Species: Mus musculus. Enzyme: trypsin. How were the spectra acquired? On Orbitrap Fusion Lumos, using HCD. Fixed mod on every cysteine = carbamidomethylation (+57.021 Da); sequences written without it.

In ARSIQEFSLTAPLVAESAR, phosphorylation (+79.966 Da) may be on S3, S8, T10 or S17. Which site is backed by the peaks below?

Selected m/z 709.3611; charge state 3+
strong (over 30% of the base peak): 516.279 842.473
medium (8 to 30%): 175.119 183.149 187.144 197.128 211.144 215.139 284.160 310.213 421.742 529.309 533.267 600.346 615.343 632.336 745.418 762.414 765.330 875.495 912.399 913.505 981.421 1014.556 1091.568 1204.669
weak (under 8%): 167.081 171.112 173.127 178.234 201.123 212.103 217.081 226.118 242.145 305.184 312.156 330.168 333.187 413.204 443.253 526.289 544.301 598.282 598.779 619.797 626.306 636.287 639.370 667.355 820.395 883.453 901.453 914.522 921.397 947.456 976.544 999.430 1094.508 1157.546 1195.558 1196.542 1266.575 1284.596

The modification sits at S3, so the peptide is ARS(ph)IQEFSLTAPLVAESAR. Localization to S3 is in line with b5 at 636.287, b6 at 765.330 and b7 at 912.399; localization to S8 is not. It is S3, and not T10, that fits b5 at 636.287, b6 at 765.330 and b7 at 912.399. Supporting ion data: y5 at 533.267, y6 at 632.336 and y8 at 842.473. Fit: S3, not S17.

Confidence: near certain, 99%
Matched peaks: 171.112: internal VA | 173.127: internal SL-28 | 175.119: y1 | 183.149: internal PL-28 | 201.123: internal SL | 211.144: internal PL | 217.081: internal ES | 310.213: internal PLV | 333.187: y3 | 421.742: y8^2+ | 533.267: y5 | 598.282: b10-18^2+ | 632.336: y6 | 636.287: b5 | 667.355: b6-98 | 745.418: y7 | 765.330: b6 | 842.473: y8 | 901.453: b8-98 | 912.399: b7 | 913.505: y9 | 981.421: b8-18 | 999.430: b8 | 1014.556: y10 | 1094.508: b9-18 | 1195.558: b10-18 | 1196.542: b10-17 | 1284.596: b11
Likely also present: LTLDTIFVPNTGK, charge 2, m/z 709.90; its peaks: 215.139: b2 | 305.184: y3 | 443.253: b4 | 516.279: y5 | 544.301: b5 | 615.343: y6 | 762.414: y7 | 875.495: y8 | 976.544: y9 | 1091.568: y10